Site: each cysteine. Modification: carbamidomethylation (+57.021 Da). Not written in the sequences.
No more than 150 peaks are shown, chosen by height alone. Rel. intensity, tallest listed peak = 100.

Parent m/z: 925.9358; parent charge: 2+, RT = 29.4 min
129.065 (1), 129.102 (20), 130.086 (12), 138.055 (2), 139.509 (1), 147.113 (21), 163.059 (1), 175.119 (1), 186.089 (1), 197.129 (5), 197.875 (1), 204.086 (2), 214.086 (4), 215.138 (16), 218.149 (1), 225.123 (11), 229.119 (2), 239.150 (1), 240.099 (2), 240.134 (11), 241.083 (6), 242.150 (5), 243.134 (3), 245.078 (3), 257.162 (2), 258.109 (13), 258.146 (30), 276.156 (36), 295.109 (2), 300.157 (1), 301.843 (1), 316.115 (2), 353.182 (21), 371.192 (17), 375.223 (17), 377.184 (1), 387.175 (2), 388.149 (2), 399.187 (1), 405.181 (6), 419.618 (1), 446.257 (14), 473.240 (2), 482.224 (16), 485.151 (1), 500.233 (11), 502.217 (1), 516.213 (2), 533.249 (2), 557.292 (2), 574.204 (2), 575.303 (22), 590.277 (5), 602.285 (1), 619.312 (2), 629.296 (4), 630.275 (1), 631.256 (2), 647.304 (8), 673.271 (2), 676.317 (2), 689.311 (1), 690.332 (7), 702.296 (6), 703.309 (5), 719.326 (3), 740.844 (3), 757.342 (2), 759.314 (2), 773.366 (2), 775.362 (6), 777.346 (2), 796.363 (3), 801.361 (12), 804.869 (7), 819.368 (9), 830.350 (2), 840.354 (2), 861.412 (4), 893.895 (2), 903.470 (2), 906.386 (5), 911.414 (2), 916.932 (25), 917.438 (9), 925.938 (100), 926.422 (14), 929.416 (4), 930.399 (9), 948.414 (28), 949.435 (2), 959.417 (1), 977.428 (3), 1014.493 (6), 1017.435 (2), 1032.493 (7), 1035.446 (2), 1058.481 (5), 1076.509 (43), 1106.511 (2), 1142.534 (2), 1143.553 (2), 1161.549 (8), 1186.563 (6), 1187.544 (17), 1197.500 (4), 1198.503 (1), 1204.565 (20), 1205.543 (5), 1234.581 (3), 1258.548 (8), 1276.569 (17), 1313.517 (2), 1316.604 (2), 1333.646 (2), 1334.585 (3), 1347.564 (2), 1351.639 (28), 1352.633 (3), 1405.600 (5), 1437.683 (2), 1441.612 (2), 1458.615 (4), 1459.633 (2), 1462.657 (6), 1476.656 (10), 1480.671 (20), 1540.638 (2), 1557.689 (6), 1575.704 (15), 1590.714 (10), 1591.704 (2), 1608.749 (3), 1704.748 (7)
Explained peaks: 147.113 -> y1, 276.156 -> y2, 375.223 -> y3, 446.257 -> y4, 575.303 -> y5, 690.332 -> y6, 819.368 -> y7, 948.414 -> y8, 1076.509 -> y9, 1204.565 -> y10, 1351.639 -> y11, 676.317 -> y11++, 1480.671 -> y12, 740.844 -> y12++, 1608.749 -> y13, 804.869 -> y13++, 861.412 -> y14++, 243.134 -> b2, 371.192 -> b3, 500.233 -> b4, 647.304 -> b5, 775.362 -> b6, 903.470 -> b7, 1032.493 -> b8, 1161.549 -> b9, 1276.569 -> b10, 1405.600 -> b11, 703.309 -> b11++, 1476.656 -> b12, 1575.704 -> b13, 1704.748 -> b14, 129.102 -> y1-H2O, 130.086 -> y1-NH3, 258.146 -> y2-H2O, 557.292 -> y5-H2O, 801.361 -> y7-H2O, 930.399 -> y8-H2O, 1058.481 -> y9-H2O, 1186.563 -> y10-H2O, 1187.544 -> y10-NH3, 1333.646 -> y11-H2O, 1462.657 -> y12-H2O, 1590.714 -> y13-H2O, 796.363 -> y13-NH3++, 225.123 -> b2-H2O, 353.182 -> b3-H2O, 482.224 -> b4-H2O, 629.296 -> b5-H2O, 630.275 -> b5-NH3, 757.342 -> b6-H2O, 1014.493 -> b8-H2O, 1258.548 -> b10-H2O, 1458.615 -> b12-H2O, 1557.689 -> b13-H2O, 215.138 -> a2, 619.312 -> a5, 916.932 -> precursor-H2O++, 925.938 -> precursor++, 229.119 -> int VE, 240.099 -> int QE-H2O, 242.150 -> int LQ, 245.078 -> int ED, 257.162 -> int QK, 258.109 -> int QE, 300.157 -> int EAV, 316.115 -> int DEA, 502.217 -> int KEED, 917.438 -> precursor-H2O++ isotope, 1352.633 -> y11 isotope, 1591.704 -> y13-H2O isotope
Top hit: ELQEFQKEEDEAVEK
Confidence: 99%
Also possible: -
Modifications: none
Formula: C79H123N19O32
Calculated mass: 1849.8582 Da
Intensity explained: 83%
Bond coverage: 14 of 14
Source protein: PCI domain-containing protein (SMACR_06143, A0A8S8ZEF2)
Position in protein: 118-132
Organism: Sordaria macrospora
Neutral mass: 1849.857 Da

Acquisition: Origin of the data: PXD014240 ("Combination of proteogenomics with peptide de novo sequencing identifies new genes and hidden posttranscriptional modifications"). Species: Sordaria macrospora. Experimental condition: strain: R19027 (wild type); genotype: wild type; genome: PRJNA391581; material: mycelium; time: 7 days; medium: BMM liquid medium; method: trypsin digestion, pH 8. Proteolytic enzyme: trypsin.